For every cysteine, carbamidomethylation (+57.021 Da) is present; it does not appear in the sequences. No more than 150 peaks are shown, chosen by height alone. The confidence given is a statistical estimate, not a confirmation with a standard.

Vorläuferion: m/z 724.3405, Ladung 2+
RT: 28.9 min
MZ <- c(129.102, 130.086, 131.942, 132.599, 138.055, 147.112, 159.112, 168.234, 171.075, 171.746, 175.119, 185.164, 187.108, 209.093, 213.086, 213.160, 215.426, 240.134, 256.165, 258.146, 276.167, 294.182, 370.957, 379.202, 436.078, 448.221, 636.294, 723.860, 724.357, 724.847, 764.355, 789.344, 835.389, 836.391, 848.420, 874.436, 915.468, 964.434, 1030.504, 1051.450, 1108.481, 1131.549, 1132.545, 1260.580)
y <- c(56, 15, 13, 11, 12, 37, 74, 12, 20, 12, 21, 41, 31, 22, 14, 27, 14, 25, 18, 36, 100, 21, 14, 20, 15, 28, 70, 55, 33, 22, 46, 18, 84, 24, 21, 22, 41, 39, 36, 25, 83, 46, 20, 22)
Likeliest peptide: EPLGSEAQSSADTR
Confidence: secure, 99%
PTMs: none
Elemental formula: C57H94N18O26
Calculated mass: 1446.6587 Da
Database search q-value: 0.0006
Protein's organism: Zalophus californianus
Precursor neutral mass: 1446.666 Da
Ions assigned: 175.12 -> y1+ +R, 276.17 -> y2+ +T, 636.29 -> y6+, 764.36 -> y7+ +Q, 835.39 -> y8+ +A, 964.43 -> y9+ +E, 1051.45 -> y10+ +S, 1108.48 -> y11+ +G, 209.09 -> b2-H2O+, 379.20 -> b4-H2O+, 240.13 -> int LGS-H2O, 258.15 -> int LGS, 836.39 -> y8+ isotope

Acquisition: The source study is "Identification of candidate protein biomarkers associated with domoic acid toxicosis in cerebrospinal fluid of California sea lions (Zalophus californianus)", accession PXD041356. The sample was obtained from Zalophus californianus. Proteomics of cerebrospinal fluid from stranded California sea lions to find candidate biomarkers of domoic acid toxicosis. Animals were grouped as acute toxicosis (n=8), chronic toxicosis (n=19) or no toxicosis (n=13), with 40 post-mortem CSF samples analysed label-free. Experimental condition: material: cerebrospinal fluid; setting: stranded animals in rehabilitation, collected post-mortem. Enzyme used for proteolysis: trypsin. Instrument = Orbitrap Fusion Lumos.